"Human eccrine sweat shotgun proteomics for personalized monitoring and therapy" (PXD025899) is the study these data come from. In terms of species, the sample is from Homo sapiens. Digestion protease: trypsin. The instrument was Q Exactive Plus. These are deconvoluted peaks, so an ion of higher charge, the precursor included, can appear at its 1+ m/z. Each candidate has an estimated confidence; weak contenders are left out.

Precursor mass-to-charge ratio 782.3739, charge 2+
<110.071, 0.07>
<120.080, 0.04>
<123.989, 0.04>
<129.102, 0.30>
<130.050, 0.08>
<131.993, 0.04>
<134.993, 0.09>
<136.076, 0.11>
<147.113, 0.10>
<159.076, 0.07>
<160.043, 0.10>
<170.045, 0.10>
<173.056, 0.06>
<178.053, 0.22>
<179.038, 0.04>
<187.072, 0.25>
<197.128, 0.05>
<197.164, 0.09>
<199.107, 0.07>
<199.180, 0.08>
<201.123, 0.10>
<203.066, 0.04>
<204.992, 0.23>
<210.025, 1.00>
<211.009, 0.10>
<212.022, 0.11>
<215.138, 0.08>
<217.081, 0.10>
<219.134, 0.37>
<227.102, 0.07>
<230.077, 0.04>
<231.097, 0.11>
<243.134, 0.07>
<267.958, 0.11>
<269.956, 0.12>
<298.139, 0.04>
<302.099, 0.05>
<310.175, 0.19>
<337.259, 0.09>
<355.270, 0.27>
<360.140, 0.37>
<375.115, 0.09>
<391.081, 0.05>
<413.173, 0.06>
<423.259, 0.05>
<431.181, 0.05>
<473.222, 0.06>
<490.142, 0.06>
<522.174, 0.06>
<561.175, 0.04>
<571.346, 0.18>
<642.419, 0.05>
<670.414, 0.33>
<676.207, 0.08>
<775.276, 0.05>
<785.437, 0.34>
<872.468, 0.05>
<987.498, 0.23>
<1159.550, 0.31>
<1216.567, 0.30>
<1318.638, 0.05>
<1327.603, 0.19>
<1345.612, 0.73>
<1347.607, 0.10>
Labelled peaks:
  1345.61 b13
  219.13 y2
  785.44 b7
  670.41 b6
  1159.55 b11
  1216.57 b12
  355.27 b3
  987.50 b9
  1327.60 b13-18
  571.35 b5
  201.12 y2-18
  337.26 b3-18
  375.12 int DSDG
  872.47 b8
  302.10 int DGE
  642.42 a6
  230.08 int GDG
Rank 1: KLISEVDSDGDGEIS
Posterior probability: 99%
Other contenders: none in contention
PTMs: none
Chemical formula: C64H106N16O29
Monoisotopic mass: 1562.7312 Da
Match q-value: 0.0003
Protein match: Calmodulin-like protein 5 (CALML5, Q9NZT1)
Residues: 51-65
Organism: Homo sapiens
Residues whose order the peaks leave open: K1-I3, S4-E5, G10-D11, I14-S15